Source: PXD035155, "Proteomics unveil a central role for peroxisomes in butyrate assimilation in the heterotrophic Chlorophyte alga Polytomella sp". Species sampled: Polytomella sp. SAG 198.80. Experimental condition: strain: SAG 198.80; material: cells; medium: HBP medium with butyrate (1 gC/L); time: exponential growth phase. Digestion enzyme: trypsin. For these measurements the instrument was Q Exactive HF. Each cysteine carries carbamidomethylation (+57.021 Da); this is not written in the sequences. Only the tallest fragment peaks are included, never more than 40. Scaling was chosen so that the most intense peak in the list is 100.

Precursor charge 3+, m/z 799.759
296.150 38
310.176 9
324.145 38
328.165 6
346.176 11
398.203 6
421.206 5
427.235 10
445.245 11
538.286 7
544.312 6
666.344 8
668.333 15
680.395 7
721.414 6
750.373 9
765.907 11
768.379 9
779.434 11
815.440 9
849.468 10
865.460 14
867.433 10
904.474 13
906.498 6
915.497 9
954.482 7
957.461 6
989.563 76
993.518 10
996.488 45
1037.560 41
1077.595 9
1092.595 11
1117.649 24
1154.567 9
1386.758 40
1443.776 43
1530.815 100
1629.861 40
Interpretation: HWPFTVVSGPGDKPLIQVEYK
Confidence: confident
Competing matches: none
Matched intensity: 78%
Bond coverage: 12 of 20
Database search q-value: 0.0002
Protein: Heat shock protein 70 (PPAR00522_LOCUS20718, A0A7S0YS78)
Residues: 90-110
Ion assignments:
mz,ion
296.150,a2+
310.176,y2+
324.145,b2+
328.165,PFT-H2O internal
346.176,PFT internal
398.203,PGDK internal
421.206,y3-H2O+
445.245,PFTV internal
538.286,y4+
544.312,PFTVV internal
666.344,y5+
680.395,PLIQVE internal
750.373,b6-H2O+
765.907,y14++
768.379,b6+
779.434,y6+
815.440,y15++
906.498,y17-H2O++
915.497,y17++
954.482,b8+
989.563,y8+
1037.560,y19++
1117.649,y9+
1386.758,y12+
1443.776,y13+
1530.815,y14+
1629.861,y15+